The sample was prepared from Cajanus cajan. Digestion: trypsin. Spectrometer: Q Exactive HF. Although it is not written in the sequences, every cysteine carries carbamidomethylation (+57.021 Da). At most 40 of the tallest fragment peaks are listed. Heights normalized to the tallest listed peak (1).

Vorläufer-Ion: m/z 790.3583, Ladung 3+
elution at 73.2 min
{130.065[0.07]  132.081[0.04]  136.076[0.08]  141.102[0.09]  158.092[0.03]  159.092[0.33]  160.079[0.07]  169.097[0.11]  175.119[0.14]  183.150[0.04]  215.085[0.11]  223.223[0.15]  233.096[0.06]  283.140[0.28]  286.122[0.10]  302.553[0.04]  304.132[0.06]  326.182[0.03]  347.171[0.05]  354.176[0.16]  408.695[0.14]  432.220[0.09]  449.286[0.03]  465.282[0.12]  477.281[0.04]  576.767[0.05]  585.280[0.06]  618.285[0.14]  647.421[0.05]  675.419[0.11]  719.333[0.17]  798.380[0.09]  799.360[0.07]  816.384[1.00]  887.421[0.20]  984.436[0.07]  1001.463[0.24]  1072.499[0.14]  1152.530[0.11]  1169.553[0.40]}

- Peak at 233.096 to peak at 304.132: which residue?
  Gap of 71.036 observed, consistent with residue mass 71.037 for alanine (A).

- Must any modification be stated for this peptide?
  No, none.

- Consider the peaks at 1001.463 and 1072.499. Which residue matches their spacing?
  Gap of 71.036 observed, consistent with residue mass 71.037 for alanine (A).

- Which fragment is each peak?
  y1 (175.119) | y3 (432.220) | y5 (618.285) | y6 (719.333) | y7 (816.384) | y7^2 (408.695) | y8 (887.421) | y9 (1001.463) | y10 (1072.499) | y11 (1169.553) | y11^2 (585.280) | b2 (233.096) | b3 (304.132) | y1-NH3 (158.092) | y7-H2O (798.380) | y7-NH3 (799.360) | y9-NH3 (984.436) | y11-NH3 (1152.530) | y11-NH3^2 (576.767) | b2-H2O (215.085) | b3-H2O (286.122) | int(PA-CO) (141.102) | int(PA) (169.097) | int(PAN) (283.140) | int(PANA) (354.176) | Y immonium (136.076) | W immonium (159.092)

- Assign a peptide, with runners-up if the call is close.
  MTAYFNQTGWPANAPTGEQER (very high)

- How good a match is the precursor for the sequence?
  Compared with the calculated m/z (790.3587), the error amounts to -0.5 ppm.

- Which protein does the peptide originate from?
  Protein cbbY (KK1_031775, A0A151RVP1), residues 136 to 156.

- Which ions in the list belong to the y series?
  y1, y3, y5, y6, y7, y8, y9, y10 and y11.

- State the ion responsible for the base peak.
  m/z 816.384 corresponds to y7, i.e. the last 7 residues (PTGEQER), charge 1+.